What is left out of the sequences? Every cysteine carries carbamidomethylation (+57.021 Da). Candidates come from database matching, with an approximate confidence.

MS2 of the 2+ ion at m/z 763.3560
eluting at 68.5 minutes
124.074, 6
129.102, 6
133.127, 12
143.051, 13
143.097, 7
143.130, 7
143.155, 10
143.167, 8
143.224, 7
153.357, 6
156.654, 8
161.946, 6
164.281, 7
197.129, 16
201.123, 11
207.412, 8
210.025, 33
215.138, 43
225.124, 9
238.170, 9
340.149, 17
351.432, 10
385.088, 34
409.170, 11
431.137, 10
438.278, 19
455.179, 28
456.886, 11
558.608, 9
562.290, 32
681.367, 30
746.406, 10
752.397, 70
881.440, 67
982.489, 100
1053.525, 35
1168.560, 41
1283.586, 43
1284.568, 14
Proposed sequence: ELDDATEANEGLSR(+6.02), probability 99%
Modifications: a heavy SILAC label on R14
Calculated mass: 1524.6999 Da
Matched intensity: 62%
Cleavages seen: 8 of 13
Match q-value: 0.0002
Organism: Homo sapiens
Neutral mass: 1524.697 Da
Stretches of unproven order: E1-L2, N9-E10, G11-R14
Fragment annotation:
internal-LS: 201.123
a2: 215.138
b2-H2O: 225.124
b3-H2O: 340.149
y4: 438.278
b4-H2O: 455.179
y6: 681.367
y7: 752.397
y8: 881.440
y9: 982.489
y10: 1053.525
y11: 1168.560
y12: 1283.586

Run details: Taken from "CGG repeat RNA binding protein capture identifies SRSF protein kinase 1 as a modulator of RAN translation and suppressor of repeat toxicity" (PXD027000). The sample derives from Homo sapiens. Conditions of this sample: strain: HEK293T; material: cells; extract: FLAG pull-down of PP7-tagged RNA. Protease used: trypsin. Acquisition details: instrument Orbitrap Fusion, fragmentation HCD.